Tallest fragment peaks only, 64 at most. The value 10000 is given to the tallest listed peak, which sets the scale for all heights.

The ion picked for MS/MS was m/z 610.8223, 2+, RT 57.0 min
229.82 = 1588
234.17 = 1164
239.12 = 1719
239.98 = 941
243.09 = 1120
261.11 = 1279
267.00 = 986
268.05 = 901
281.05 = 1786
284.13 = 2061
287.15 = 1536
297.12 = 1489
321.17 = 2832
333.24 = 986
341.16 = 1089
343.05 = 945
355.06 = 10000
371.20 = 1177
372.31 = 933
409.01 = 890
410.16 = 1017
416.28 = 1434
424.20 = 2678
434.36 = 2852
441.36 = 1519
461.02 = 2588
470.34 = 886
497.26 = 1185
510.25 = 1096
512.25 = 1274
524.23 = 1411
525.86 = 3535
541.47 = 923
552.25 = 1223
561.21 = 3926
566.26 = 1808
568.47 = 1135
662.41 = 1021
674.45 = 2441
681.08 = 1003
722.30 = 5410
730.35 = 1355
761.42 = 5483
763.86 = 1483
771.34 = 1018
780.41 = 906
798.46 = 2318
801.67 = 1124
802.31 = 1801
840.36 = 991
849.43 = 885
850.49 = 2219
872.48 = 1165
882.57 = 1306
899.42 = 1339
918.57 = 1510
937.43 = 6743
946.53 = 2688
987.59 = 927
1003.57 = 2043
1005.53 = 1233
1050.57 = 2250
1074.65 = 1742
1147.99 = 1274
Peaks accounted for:
ion	m/z
y2	234.17
y3	321.17
y4	434.36
y6	722.30
y7	850.49
y8	937.43
y9	1050.57
y9++	525.86
y10++	561.21
b3	284.13
b4	371.20
b9	987.59
b10	1074.65
y4-H2O	416.28
Best hit: VALSQC[Carbamidomethyl]QLSSK - 99%
Modifications: carbamidomethylation on C6
Chemical formula: C50H89N15O18S
Calculated mass: 1219.6231 Da
Error: +5.7 ppm

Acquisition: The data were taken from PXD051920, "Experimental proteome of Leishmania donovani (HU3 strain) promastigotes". Biological source: Leishmania donovani. Sample details: strain: HU3; material: promastigote cells; time: mid-logarithmic growth phase; medium: RPMI with 10% fetal bovine serum and hemin. enzyme=trypsin. The instrument used was LTQ Orbitrap Velos. The fragment scans are low resolution (about ±0.5 m/z).